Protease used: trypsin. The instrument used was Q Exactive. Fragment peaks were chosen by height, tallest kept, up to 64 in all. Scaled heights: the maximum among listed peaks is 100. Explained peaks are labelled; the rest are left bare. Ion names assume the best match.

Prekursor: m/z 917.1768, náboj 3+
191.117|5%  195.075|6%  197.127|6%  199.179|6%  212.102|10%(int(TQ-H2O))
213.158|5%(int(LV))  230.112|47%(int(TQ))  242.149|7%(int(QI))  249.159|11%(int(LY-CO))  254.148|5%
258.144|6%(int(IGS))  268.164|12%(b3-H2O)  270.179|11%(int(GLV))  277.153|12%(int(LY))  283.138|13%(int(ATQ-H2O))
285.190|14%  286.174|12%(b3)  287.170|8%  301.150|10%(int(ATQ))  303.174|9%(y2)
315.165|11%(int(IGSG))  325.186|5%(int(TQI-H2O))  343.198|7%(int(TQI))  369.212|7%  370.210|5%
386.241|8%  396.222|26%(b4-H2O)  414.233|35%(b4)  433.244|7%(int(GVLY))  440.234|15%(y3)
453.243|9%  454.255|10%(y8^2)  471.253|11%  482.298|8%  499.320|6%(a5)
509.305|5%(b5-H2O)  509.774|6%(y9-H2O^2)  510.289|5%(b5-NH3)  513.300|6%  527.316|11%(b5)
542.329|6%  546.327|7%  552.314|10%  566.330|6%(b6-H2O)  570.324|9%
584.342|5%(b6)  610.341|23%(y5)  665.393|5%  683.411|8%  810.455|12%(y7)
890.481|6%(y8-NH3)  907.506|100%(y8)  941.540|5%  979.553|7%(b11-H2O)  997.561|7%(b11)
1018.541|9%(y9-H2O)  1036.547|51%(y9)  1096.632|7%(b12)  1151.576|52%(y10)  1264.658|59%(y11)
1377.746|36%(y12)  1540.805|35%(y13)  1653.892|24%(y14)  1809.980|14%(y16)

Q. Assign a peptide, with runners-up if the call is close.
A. LATQIGSGLVGVLYILDEPSIGLHQR
Assignment confidence: near certain, 99%

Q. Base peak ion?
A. That's y8 at m/z 907.506, in other words the last 8 residues (PSIGLHQR), charge 1+.

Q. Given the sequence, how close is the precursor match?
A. With a calculated m/z of 917.1797, the error comes to -3.2 ppm.